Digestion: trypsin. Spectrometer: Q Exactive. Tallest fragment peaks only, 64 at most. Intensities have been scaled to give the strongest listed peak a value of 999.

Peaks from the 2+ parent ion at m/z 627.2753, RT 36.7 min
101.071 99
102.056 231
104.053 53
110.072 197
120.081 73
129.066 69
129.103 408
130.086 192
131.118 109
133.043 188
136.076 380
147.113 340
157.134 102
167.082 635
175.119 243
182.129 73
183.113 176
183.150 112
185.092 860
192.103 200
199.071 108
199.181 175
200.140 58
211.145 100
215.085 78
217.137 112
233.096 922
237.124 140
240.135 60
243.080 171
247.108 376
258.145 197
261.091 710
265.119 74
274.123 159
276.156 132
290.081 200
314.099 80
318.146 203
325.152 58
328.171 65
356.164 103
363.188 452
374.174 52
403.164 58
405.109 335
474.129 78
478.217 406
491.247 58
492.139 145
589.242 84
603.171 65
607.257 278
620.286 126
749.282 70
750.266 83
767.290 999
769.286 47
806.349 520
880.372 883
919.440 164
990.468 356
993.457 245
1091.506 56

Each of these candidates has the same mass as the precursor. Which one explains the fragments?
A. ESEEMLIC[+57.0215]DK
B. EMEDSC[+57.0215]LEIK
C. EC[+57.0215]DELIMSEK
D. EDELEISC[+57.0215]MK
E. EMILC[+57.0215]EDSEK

E = EMILC[+57.0215]EDSEK.

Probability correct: 99%
Marked peaks:
767.290,y(6)
233.096,a(2)
880.372,y(7)
261.091,b(2)
363.188,y(3)
129.103,y(1)-H2O
478.217,y(4)
147.113,y(1)
405.109,C[+57.0215]ED internal
607.257,y(5)
993.457,y(8)
102.056,a(1)
290.081,C[+57.0215]E internal
258.145,y(2)-H2O
130.086,y(1)-NH3
133.043,imm(C(cam))
243.080,b(2)-H2O
274.123,LC[+57.0215] internal
492.139,C[+57.0215]EDS internal
276.156,y(2)
356.164,b(3)-H2O
589.242,y(5)-H2O
750.266,y(6)-NH3
749.282,y(6)-H2O
403.164,LC[+57.0215]E internal
104.053,imm(M)
374.174,b(3)